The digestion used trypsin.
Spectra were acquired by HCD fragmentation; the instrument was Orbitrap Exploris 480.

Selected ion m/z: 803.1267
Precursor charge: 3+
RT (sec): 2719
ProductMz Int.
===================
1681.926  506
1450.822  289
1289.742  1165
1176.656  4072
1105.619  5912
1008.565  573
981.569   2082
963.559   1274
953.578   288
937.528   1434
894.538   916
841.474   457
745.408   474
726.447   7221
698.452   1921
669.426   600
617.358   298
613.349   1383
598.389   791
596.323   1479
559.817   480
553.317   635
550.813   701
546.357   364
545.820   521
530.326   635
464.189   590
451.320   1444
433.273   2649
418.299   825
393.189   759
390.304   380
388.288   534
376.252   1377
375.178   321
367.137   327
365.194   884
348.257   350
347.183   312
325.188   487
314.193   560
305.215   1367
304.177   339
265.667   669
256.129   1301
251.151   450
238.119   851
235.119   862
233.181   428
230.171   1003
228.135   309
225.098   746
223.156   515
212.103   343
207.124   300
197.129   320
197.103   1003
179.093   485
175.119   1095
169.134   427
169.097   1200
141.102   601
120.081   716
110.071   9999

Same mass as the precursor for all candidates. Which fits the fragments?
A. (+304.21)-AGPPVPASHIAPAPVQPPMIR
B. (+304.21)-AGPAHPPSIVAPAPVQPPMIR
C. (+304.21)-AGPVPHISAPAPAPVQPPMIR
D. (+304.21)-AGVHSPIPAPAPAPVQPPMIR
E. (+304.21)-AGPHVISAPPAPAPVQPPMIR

A: (+304.21)-AGPPVPASHIAPAPVQPPMIR. Matched b and y fragment ions: 16 for A, 10 for B, 13 for C, 9 for D and 10 for E.

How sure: very high, 99%
Peaks accounted for: 110.07 imm H, 141.10 internal-PA-CO, 169.10 internal-PA, 169.13 internal-PV-CO, 175.12 y1+, 197.10 internal-SH-CO, 197.13 internal-PV, 223.16 internal-HI-CO, 225.10 internal-SH, 228.14 internal-VQ, 238.12 internal-PAS-H2O, 251.15 internal-HI, 256.13 internal-PAS, 305.22 intact tag, 325.19 internal-PVQ, 348.26 a1+, 376.25 b1+, 393.19 internal-PASH, 433.27 b2+, 530.33 b3+, 550.81 b9-H2O++, 553.32 y10++, 559.82 b9++, 596.32 y5-NH3+, 613.35 y5+, 698.45 a5+, 726.45 b5+, 894.54 b7+, 937.53 y8+, 953.58 a8+, 963.56 b8-H2O+, 981.57 b8+, 1008.57 y9+, 1105.62 y10+, 1176.66 y11+, 1289.74 y12+, 1681.93 y16+